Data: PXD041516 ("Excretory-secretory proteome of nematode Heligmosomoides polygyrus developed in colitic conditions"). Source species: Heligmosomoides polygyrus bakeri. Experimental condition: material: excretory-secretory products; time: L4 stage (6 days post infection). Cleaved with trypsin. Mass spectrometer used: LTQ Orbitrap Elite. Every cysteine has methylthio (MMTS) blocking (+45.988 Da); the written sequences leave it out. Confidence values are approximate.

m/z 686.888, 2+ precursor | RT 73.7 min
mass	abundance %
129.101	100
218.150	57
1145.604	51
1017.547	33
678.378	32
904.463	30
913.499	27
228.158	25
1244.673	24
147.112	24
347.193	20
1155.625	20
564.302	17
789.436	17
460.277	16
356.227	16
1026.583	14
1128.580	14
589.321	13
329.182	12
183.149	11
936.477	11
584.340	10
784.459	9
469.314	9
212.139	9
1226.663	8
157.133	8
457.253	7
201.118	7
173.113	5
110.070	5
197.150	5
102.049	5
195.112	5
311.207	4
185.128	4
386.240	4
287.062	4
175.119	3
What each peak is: 147.112 is y1+ +K | 218.150 is y2+ +A | 347.193 is y3+ +E | 460.277 is y4+ +I | 589.321 is y5+ +E | 789.436 is y7+ +SI | 904.463 is y8+ +D | 1017.547 is y9+ +L | 1145.604 is y10+ +Q | 1244.673 is y11+ +V | 356.227 is b3+ +KVQ | 469.314 is b4+ +L | 584.340 is b5+ +D | 784.459 is b7+ +SI | 913.499 is b8+ +E | 457.253 is b8++ | 1026.583 is b9+ +I | 1155.625 is b10+ +E | 1226.663 is b11+ +A | 129.101 is y1-H2O+ | 329.182 is y3-H2O+ | 1128.580 is y10-NH3+ | 564.302 is y10-H2O++ | 678.378 is prec-NH3++
Candidates:
1) KVQLDSIEIEAK (99%)
PTMs: none | Bonds covered: 10 of 11 | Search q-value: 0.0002 | Protein: Nucleosome assembly protein 1-like 1 (HPBE_LOCUS6698, A0A183FIH4) | Residues: 41-52 | Measured neutral mass: 1371.761 Da